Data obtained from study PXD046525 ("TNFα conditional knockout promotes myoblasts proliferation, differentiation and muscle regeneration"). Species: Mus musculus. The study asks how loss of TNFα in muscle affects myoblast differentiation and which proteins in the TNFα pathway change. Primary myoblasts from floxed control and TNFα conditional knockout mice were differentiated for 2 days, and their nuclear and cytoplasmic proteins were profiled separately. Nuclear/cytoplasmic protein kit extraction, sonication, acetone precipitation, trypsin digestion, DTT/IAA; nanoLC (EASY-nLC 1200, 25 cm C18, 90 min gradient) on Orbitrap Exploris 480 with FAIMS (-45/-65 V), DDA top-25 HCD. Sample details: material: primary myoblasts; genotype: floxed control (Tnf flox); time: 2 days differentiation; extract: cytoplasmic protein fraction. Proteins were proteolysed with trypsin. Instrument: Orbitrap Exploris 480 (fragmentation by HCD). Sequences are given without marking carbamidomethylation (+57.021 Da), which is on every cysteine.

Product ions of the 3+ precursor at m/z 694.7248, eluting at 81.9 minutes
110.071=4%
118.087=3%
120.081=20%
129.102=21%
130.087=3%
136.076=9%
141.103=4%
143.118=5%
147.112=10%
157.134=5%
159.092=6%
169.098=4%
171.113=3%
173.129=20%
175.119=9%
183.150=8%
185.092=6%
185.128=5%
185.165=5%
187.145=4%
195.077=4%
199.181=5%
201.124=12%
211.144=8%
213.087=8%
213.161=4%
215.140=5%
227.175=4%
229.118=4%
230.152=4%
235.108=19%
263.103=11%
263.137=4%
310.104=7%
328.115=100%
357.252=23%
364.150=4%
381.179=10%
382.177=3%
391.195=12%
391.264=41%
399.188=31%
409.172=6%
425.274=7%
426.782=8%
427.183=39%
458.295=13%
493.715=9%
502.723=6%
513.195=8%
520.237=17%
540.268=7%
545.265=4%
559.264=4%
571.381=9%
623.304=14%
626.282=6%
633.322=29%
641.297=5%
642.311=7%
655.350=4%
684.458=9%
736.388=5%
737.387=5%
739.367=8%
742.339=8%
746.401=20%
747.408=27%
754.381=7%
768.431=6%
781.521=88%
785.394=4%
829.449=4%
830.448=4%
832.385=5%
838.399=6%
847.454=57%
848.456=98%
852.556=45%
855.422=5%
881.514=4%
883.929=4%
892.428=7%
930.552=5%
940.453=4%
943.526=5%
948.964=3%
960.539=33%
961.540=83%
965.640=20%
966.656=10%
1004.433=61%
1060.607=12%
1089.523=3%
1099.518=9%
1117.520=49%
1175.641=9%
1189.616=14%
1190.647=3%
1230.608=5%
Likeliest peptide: DFTKPQDGDIIAPLITPLK
ID confidence: firm, 99%
Molecular formula: C96H156N22O29
Theoretical neutral mass: 2081.1409 Da
Species: Mus musculus
Observed mass: 2081.153 Da
Order not shown by the fragments: D1-F2, K4-D7, G8-D9, P17-L18
Peak labels:
- imm. F, 120.08
- y1-H2O, 129.10
- y1-NH3, 130.09
- y1, 147.11
- a2, 235.11
- b2, 263.10
- y3, 357.25
- b3, 364.15
- y7 2+, 391.26
- int(PLIT), 425.27
- y8 2+, 426.78
- y4, 458.30
- b9-H2O 2+, 493.72
- b9 2+, 502.72
- int(PQDGD), 513.20
- b10 2+, 559.26
- y5, 571.38
- int(PQDGDI), 626.28
- b12-H2O 2+, 642.31
- y6, 684.46
- y7, 781.52
- b7, 832.39
- y8, 852.56
- y9, 965.64
- b9, 1004.43
- a10, 1089.52
- b10-H2O, 1099.52
- b10, 1117.52
- b11, 1230.61